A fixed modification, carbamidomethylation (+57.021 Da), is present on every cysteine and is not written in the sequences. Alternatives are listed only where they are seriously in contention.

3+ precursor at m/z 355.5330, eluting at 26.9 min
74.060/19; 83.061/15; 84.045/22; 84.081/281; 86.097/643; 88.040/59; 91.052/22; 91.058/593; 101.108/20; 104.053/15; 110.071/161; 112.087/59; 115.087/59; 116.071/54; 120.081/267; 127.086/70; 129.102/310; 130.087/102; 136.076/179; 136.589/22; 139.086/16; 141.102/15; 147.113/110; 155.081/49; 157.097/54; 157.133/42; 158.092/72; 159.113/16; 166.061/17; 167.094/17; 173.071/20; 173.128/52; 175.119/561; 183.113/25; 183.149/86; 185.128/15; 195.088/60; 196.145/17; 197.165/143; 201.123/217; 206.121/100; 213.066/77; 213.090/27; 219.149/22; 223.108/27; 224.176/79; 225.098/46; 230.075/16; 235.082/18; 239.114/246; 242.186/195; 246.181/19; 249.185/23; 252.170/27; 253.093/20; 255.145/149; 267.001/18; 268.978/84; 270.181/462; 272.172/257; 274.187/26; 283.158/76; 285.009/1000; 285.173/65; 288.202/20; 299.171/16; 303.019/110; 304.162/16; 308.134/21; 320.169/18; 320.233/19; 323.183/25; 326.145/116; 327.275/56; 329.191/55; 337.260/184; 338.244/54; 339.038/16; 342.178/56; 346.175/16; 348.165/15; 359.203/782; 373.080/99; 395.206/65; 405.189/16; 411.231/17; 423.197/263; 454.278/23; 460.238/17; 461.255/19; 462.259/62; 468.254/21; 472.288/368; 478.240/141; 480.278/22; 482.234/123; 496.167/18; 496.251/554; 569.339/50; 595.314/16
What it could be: {"THSIGPISPR": "99%"}
Modifications: none
Chemical formula: C46H77N15O14
Theoretical neutral mass: 1063.5774 Da
Bonds covered: 7 of 9
Taxon: Dreissena polymorpha
Measured neutral mass: 1063.577 Da
Order not fixed by the main ion series: T1-H2, I4-G5
Fragment ions:
359.203: y3
86.097: imm L/I
175.119: y1
496.251: b5
472.288: y4
272.172: y2
239.114: b2
110.071: imm H
255.145: y2-17
478.240: b5-18
326.145: b3
158.092: y1-17
285.173: y5(2+)
395.206: int HSIG
112.087: imm R-17
342.178: y3-17
569.339: y5
454.278: y4-18
136.589: y2(2+)
308.134: b3-18
468.254: a5
74.060: a1

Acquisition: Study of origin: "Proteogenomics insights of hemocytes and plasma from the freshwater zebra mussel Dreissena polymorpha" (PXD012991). Origin (species): Dreissena polymorpha. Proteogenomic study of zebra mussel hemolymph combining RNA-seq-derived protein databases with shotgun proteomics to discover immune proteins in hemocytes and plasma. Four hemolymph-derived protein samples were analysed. Enzyme used for proteolysis: trypsin. MS used: Q Exactive.